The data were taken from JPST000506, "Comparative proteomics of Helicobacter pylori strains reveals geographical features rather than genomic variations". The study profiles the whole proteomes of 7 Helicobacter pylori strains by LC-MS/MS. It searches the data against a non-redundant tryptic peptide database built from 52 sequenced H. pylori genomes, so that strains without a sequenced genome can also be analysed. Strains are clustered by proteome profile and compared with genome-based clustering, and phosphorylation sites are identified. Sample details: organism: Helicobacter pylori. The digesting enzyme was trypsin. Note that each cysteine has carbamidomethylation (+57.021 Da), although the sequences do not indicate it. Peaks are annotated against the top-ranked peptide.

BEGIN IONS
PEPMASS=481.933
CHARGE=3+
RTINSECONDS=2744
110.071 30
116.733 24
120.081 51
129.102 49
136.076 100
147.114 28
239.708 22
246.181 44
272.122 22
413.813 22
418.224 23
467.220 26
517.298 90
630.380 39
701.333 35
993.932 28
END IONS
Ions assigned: 110.071 Imm-H; 129.102 y1-H2O; 136.076 Imm-Y; 147.114 y1; 246.181 y2; 272.122 int DGV; 467.220 b4; 517.298 y5; 630.380 y6; 701.333 b6
Ranking:
1. DHTLYALIDGVVK	0.99
PTMs: none
Share of listed intensity explained: 73%
Bond coverage: 6 of 12
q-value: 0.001
Protein match: Large ribosomal subunit protein bL27 (rpmA, P56050)
Measured neutral mass: 1442.777 Da
Order not fixed by the main ion series: D1-L4, Y5-A6, D9-V11